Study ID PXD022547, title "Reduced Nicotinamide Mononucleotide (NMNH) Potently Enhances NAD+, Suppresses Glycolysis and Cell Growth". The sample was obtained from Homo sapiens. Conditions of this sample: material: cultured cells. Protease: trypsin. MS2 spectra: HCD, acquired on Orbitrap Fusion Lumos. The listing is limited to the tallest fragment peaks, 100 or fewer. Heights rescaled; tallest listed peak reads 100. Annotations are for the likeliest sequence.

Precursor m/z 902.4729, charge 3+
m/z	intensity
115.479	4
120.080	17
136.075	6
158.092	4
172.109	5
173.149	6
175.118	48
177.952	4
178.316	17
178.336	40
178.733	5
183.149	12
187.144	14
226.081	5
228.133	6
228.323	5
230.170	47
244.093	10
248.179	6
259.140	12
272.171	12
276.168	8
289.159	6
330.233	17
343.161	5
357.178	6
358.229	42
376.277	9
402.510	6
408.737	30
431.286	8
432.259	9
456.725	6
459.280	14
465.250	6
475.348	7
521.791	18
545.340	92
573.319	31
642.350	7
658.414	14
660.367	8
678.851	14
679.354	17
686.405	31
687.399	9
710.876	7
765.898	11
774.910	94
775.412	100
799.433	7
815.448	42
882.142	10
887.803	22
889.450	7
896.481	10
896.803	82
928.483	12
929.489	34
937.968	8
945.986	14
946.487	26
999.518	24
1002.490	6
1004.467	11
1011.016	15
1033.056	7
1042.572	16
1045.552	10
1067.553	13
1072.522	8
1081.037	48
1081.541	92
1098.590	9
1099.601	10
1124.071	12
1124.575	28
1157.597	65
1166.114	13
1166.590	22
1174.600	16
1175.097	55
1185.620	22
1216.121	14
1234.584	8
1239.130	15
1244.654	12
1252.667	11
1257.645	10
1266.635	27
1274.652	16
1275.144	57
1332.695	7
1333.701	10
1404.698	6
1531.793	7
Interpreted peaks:
imm. F 120.080
y_1-NH3 158.092
y_1 175.118
EN-H2O internal 226.081
NL internal 228.133
intact tag 230.170
EN internal 244.093
y_2-NH3 259.140
y_2 276.168
a_1 330.233
NLD internal 343.161
NLE internal 357.178
b_1 358.229
y_7(2+) 408.737
a_2 431.286
y_4 432.259
b_2 459.280
y_5 545.340
b_3 573.319
y_6-H2O 642.350
y_6 660.367
b_4 686.405
y_13(2+) 710.876
y_14-H2O(2+) 765.898
y_14(2+) 774.910
y_14(2+) 13C 775.412
y_7-NH3 799.433
b_5 815.448
precursor-NH3(3+) 896.803
y_8-NH3 928.483
b_6 929.489
y_17(2+) 945.986
y_17(2+) 13C 946.487
y_9-NH3 999.518
b_7 1042.572
b_17-NH3(2+) 1072.522
b_17(2+) 1081.037
b_17(2+) 13C 1081.541
y_10-NH3 1098.590
y_10-NH3 13C 1099.601
y_20(2+) 1124.071
y_20(2+) 13C 1124.575
b_8 1157.597
y_21(2+) 1174.600
y_11-NH3 1185.620
b_21-NH3(2+) 1257.645
y_12-NH3 1332.695
y_12-NH3 13C 1333.701
y_14-NH3 1531.793
Best candidate: (tmt)-QTNLENLDQAFSVAERDLGVTR
Conf.: secure, 99%
Modifications: a TMT 6/10/11-plex tag on the N-terminus; Molecular formula: C112[13C]4H190N33[15N]O40; Precursor mass error: -0.5 ppm; Share of listed intensity explained: 67%; Protein match: Plectin (PLEC, Q15149); Neutral mass: 2704.397 Da